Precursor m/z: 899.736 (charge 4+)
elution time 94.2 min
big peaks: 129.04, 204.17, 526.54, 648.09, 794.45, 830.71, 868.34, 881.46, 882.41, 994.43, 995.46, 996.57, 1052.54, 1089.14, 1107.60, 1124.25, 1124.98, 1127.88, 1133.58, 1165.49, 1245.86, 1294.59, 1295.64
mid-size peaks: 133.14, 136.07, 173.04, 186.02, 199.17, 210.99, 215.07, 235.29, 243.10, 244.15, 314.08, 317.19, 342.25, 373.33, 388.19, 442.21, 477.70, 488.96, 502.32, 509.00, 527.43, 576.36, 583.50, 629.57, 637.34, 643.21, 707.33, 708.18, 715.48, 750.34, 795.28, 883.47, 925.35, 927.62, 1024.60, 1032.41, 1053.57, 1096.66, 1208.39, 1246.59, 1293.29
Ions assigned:
129.04 → y1-H2O
204.17 → y2
215.07 → b2
317.19 → y3
388.19 → y4
477.70 → b9(2+)
576.36 → y6
583.50 → b11(2+) or b6
648.09 → b12(2+)
707.33 → y7
794.45 → y8
795.28 → y8 iso1
830.71 → b23(3+)
868.34 → b24(3+)
881.46 → y9
882.41 → y9 iso1
994.43 → y10
995.46 → y10 iso1
1024.60 → a10
1032.41 → b19(2+)
1052.54 → b10
1053.57 → b10 iso1
1107.60 → y11
1124.25 → b21(2+)
1127.88 → y32(3+)
1165.49 → b11
1294.59 → b12
1295.64 → b12 iso1
First choice: LTSSPPRDVVIEVDDTKPLLANQLLSSMSTAIGK
Confidence: 99%
Chemical formula: C156H267N41O53S
Source protein: C2 domain-containing protein (XELAEV_18034732mg, A0A974CEG6)
Position in protein: 1413-1446
Taxon: Xenopus laevis
Neutral mass: 3594.915 Da
Order not fixed by the main ion series: L1-T2, S3-V9, V13-L19, L20-A21, N22-Q23, S29-T30, G33-K34

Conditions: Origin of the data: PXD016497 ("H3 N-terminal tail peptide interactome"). The sample analysed here came from Xenopus laevis. Experimental condition: material: egg extract; extract: biotinylated H3.3 N-terminal tail peptide pull-down, streptavidin beads. The digestion used trypsin. Measured on Orbitrap Fusion (HCD). Fragment tolerance: 0.5 m/z.